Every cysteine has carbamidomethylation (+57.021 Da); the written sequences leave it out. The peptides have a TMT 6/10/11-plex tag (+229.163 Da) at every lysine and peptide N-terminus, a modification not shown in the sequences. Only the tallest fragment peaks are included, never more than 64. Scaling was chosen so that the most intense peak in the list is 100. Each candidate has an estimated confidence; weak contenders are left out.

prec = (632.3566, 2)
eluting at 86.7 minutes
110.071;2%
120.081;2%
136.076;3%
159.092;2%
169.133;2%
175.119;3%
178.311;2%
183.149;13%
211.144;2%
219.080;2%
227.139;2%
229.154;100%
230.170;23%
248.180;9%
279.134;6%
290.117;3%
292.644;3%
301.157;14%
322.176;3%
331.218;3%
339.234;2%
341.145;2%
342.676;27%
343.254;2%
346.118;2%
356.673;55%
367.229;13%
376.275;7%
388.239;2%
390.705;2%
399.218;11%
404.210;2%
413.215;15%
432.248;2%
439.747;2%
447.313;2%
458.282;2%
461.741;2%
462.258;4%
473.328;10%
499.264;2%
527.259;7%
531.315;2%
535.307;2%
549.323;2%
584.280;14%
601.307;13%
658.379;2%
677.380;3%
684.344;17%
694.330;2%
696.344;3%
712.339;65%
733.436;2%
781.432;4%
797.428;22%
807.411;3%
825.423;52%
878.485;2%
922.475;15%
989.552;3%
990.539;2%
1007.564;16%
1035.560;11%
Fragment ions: {"y2+": 229.154, "b1+": 367.229, "b2+": 527.259, "b3+": 584.280, "b4+": 712.339, "b4++": 356.673, "b5+": 825.423, "b5++": 413.215, "b6+": 922.475, "b6++": 461.741, "b7+": 1035.560, "y2-H2O+": 211.144, "b4-H2O+": 694.330, "b5-H2O+": 807.411, "b5-H2O++": 404.210, "a1+": 339.234, "a2+": 499.264, "a4+": 684.344, "a5+": 797.428, "a7+": 1007.564, "int(CGQ)": 346.118, "imm. H": 110.071, "tag ion": 230.170}
Sequence: HCGQLPIPL, 99%
Mods: only the fixed ones
Elemental formula: C54[13C]4H95N14[15N]O14S
Precursor mass error: -1.7 ppm
Matched intensity: 71%
Backbone bonds with an ion: 7 of 8
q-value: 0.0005
Protein match: UDP-glucuronosyltransferase 2A3 (Ugt2a3, Q8BWQ1)
Position in protein: 183-191
Neutral mass: 1262.699 Da
Termini: one end was not made by the enzyme
Residues the ladder does not order: P8-L9

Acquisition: Organism(s): Mus musculus. The protease used was trypsin. Instrument: Orbitrap Fusion Lumos, HCD.